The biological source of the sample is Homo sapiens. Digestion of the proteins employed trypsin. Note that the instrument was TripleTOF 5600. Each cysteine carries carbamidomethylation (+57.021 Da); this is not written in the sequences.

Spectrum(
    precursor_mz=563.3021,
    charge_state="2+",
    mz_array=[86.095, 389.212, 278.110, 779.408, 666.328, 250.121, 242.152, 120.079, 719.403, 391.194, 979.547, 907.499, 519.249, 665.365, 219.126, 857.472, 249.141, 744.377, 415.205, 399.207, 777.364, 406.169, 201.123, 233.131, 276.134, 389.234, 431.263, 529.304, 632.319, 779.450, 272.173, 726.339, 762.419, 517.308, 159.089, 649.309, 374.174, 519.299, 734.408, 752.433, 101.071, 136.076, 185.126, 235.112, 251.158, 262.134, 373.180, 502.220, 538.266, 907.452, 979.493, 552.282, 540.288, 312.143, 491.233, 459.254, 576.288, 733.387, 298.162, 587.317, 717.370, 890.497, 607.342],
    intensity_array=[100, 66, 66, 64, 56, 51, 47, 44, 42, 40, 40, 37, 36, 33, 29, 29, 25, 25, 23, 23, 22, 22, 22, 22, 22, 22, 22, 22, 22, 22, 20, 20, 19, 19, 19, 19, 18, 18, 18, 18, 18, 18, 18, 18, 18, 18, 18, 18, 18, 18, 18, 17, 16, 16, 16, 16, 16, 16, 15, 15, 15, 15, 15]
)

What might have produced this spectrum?
NYIQFLQIS
Match confidence: almost certain, 99%

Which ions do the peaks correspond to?
imm. L/I at 86.10 | imm. Q at 101.07 | imm. F at 120.08 | imm. Y at 136.08 | y2-18 at 201.12 | a2 at 250.12 | b2 at 278.11 | b3-18 at 373.18 | b3-17 at 374.17 | internal IQF at 389.21 | b3 at 391.19 | b4-17 at 502.22 | b4 at 519.25 | y5 at 607.34 | b5-17 at 649.31 | b5 at 666.33 | b6 at 779.41 | b7 at 907.45

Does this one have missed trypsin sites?
No missed sites.

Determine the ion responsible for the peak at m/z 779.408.
m/z 779.408 = b6; the first 6 residues (NYIQFL), charge 1+.